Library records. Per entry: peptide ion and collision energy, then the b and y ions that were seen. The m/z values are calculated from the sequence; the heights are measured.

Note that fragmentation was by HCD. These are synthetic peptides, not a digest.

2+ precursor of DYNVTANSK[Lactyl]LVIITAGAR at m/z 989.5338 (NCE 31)
MZ 175.119 INT 44 [y_1]
MZ 246.156 INT 6 [y_2]
MZ 279.098 INT 38 [b_2]
MZ 303.178 INT 9 [y_3]
MZ 374.215 INT 15 [y_4]
MZ 393.140 INT 100 [b_3]
MZ 475.262 INT 53 [y_5]
MZ 492.209 INT 31 [b_4]
MZ 533.246 INT 4 [b_9 2+]
MZ 588.346 INT 60 [y_6]
MZ 593.257 INT 11 [b_5]
MZ 664.294 INT 3 [b_6]
MZ 701.430 INT 61 [y_7]
MZ 800.499 INT 47 [y_8]
MZ 913.583 INT 42 [y_9]
MZ 1113.699 INT 26 [y_10]
MZ 1178.569 INT 6 [b_10]
MZ 1200.731 INT 17 [y_11]
MZ 1277.637 INT 3 [b_11]
MZ 1314.774 INT 51 [y_12]
MZ 1385.811 INT 47 [y_13]
MZ 1486.859 INT 41 [y_14]
MZ 1585.927 INT 4 [y_15]

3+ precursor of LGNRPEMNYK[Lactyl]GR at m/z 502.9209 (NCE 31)
MZ 171.113 INT 9 [b_2]
MZ 175.119 INT 15 [y_1]
MZ 216.632 INT 1 [y_3 2+]
MZ 221.132 INT 1 [b_4 2+]
MZ 232.140 INT 17 [y_2]
MZ 269.658 INT 1 [b_5 2+]
MZ 285.156 INT 1 [b_3]
MZ 298.164 INT 5 [y_4 2+]
MZ 334.180 INT 6 [b_6 2+]
MZ 355.185 INT 3 [y_5 2+]
MZ 399.700 INT 2 [b_7 2+]
MZ 420.705 INT 1 [y_6 2+]
MZ 432.257 INT 24 [y_3]
MZ 441.257 INT 5 [b_4]
MZ 456.721 INT 2 [b_8 2+]
MZ 533.753 INT 2 [y_8 2+]
MZ 595.320 INT 18 [y_4]
MZ 611.803 INT 1 [y_9 2+]
MZ 638.311 INT 1 [b_10 2+]
MZ 667.352 INT 15 [b_6]
MZ 668.825 INT 21 [y_10 2+]
MZ 697.336 INT 100 [y_11 2+]
MZ 709.363 INT 17 [y_5]
MZ 798.393 INT 6 [b_7]
MZ 840.403 INT 4 [y_6]
MZ 912.436 INT 7 [b_8]
MZ 969.446 INT 1 [y_7]
MZ 1066.499 INT 5 [y_8]
MZ 1075.499 INT 3 [b_9]

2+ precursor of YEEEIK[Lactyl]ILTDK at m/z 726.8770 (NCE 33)
MZ 147.113 INT 24 [y_1]
MZ 262.140 INT 24 [y_2]
MZ 293.113 INT 100 [b_2]
MZ 363.187 INT 63 [y_3]
MZ 395.239 INT 3 [y_6 2+]
MZ 422.156 INT 23 [b_3]
MZ 451.781 INT 6 [y_7 2+]
MZ 476.271 INT 79 [y_4]
MZ 551.198 INT 16 [b_4]
MZ 589.356 INT 59 [y_5]
MZ 664.282 INT 5 [b_5]
MZ 789.472 INT 81 [y_6]
MZ 864.399 INT 4 [b_6]
MZ 902.556 INT 43 [y_7]
MZ 977.483 INT 1 [b_7]
MZ 1031.598 INT 40 [y_8]
MZ 1160.641 INT 85 [y_9]
MZ 1289.683 INT 18 [y_10]

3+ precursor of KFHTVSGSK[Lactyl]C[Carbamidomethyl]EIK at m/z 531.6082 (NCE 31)
MZ 147.113 INT 100 [y_1]
MZ 257.642 INT 11 [b_4 2+]
MZ 260.197 INT 53 [y_2]
MZ 307.176 INT 42 [b_5 2+]
MZ 350.692 INT 14 [b_6 2+]
MZ 379.203 INT 14 [b_7 2+]
MZ 389.239 INT 8 [y_3]
MZ 413.230 INT 18 [b_3]
MZ 418.713 INT 7 [y_6 2+]
MZ 422.719 INT 18 [b_8 2+]
MZ 447.223 INT 7 [y_7 2+]
MZ 522.777 INT 53 [b_9 2+]
MZ 549.270 INT 4 [y_4]
MZ 590.798 INT 15 [y_10 2+]
MZ 613.346 INT 23 [b_5]
MZ 732.861 INT 3 [y_12 2+]
MZ 757.399 INT 4 [b_7]
MZ 836.418 INT 30 [y_6]
MZ 893.440 INT 16 [y_7]

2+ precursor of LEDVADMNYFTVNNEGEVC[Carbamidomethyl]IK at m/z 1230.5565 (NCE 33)
MZ 147.113 INT 11 [y_1]
MZ 243.134 INT 32 [b_2]
MZ 260.197 INT 14 [y_2]
MZ 358.161 INT 100 [b_3]
MZ 420.228 INT 63 [y_3]
MZ 457.229 INT 20 [b_4]
MZ 519.296 INT 48 [y_4]
MZ 528.266 INT 17 [b_5]
MZ 643.293 INT 14 [b_6]
MZ 648.339 INT 11 [y_5]
MZ 705.360 INT 49 [y_6]
MZ 834.403 INT 28 [y_7]
MZ 948.445 INT 24 [y_8]
MZ 1062.488 INT 71 [y_9]
MZ 1161.557 INT 31 [y_10]
MZ 1262.604 INT 55 [y_11]
MZ 1409.673 INT 46 [y_12]
MZ 1686.779 INT 22 [y_14]

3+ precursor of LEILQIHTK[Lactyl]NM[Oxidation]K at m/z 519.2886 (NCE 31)
MZ 147.113 INT 16 [y_1]
MZ 243.134 INT 100 [b_2]
MZ 294.148 INT 7 [y_2]
MZ 355.181 INT 1 [y_5 2+]
MZ 356.218 INT 14 [b_3]
MZ 408.191 INT 8 [y_3]
MZ 423.711 INT 9 [y_6 2+]
MZ 480.253 INT 9 [y_7 2+]
MZ 544.282 INT 17 [y_8 2+]
MZ 600.824 INT 36 [y_9 2+]
MZ 608.307 INT 7 [y_4]
MZ 657.366 INT 44 [y_10 2+]
MZ 705.376 INT 1 [b_11 2+]
MZ 709.355 INT 17 [y_5]
MZ 710.445 INT 1 [b_6]
MZ 721.887 INT 16 [y_11 2+]
MZ 846.414 INT 24 [y_6]
MZ 959.498 INT 15 [y_7]
MZ 1087.556 INT 7 [y_8]
MZ 1200.641 INT 2 [y_9]

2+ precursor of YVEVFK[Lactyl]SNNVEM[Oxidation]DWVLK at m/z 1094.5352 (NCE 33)
MZ 147.113 INT 19 [y_1]
MZ 260.197 INT 21 [y_2]
MZ 263.139 INT 78 [b_2]
MZ 359.265 INT 16 [y_3]
MZ 392.182 INT 100 [b_3]
MZ 491.250 INT 19 [b_4]
MZ 545.345 INT 37 [y_4]

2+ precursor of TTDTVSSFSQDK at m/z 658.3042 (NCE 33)
MZ 147.113 INT 14 [y_1]
MZ 203.103 INT 26 [b_2]
MZ 262.140 INT 9 [y_2]
MZ 318.130 INT 15 [b_3]
MZ 390.198 INT 8 [y_3]
MZ 419.177 INT 12 [b_4]
MZ 477.230 INT 25 [y_4]
MZ 499.743 INT 2 [y_9 2+]
MZ 518.246 INT 1 [b_5]
MZ 624.299 INT 13 [y_5]
MZ 711.331 INT 24 [y_6]
MZ 798.363 INT 100 [y_7]
MZ 897.431 INT 33 [y_8]
MZ 998.479 INT 29 [y_9]
MZ 1113.506 INT 52 [y_10]
MZ 1214.554 INT 3 [y_11]

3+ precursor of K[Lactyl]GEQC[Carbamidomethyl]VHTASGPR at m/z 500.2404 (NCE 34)
MZ 175.119 INT 10 [y_1]
MZ 258.145 INT 25 [b_2]
MZ 272.172 INT 5 [y_2]
MZ 329.193 INT 8 [y_3]
MZ 363.188 INT 22 [y_7 2+]
MZ 387.187 INT 16 [b_3]
MZ 412.722 INT 5 [y_8 2+]
MZ 416.225 INT 25 [y_4]
MZ 487.262 INT 48 [y_5]
MZ 515.246 INT 9 [b_4]
MZ 588.310 INT 100 [y_6]
MZ 649.799 INT 13 [y_12 2+]
MZ 725.369 INT 98 [y_7]
MZ 824.437 INT 26 [y_8]

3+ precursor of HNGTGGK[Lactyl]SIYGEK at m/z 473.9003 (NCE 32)
MZ 147.113 INT 43 [y_1]
MZ 167.092 INT 11 [y_3 2+]
MZ 248.624 INT 2 [y_4 2+]
MZ 252.109 INT 40 [b_2]
MZ 276.155 INT 9 [y_2]
MZ 309.131 INT 9 [b_3]
MZ 333.177 INT 45 [y_3]
MZ 362.672 INT 5 [b_7 2+]
MZ 406.188 INT 13 [b_8 2+]
MZ 410.178 INT 11 [b_4]
MZ 448.740 INT 4 [y_7 2+]
MZ 467.200 INT 13 [b_5]
MZ 496.240 INT 100 [y_4]
MZ 524.221 INT 35 [b_6]
MZ 609.324 INT 31 [y_5]
MZ 637.294 INT 8 [b_12 2+]
MZ 696.356 INT 100 [y_6]
MZ 724.337 INT 18 [b_7]
MZ 811.369 INT 7 [b_8]
MZ 896.472 INT 7 [y_7]
MZ 924.453 INT 2 [b_9]
MZ 953.494 INT 1 [y_8]
MZ 1144.538 INT 1 [b_11]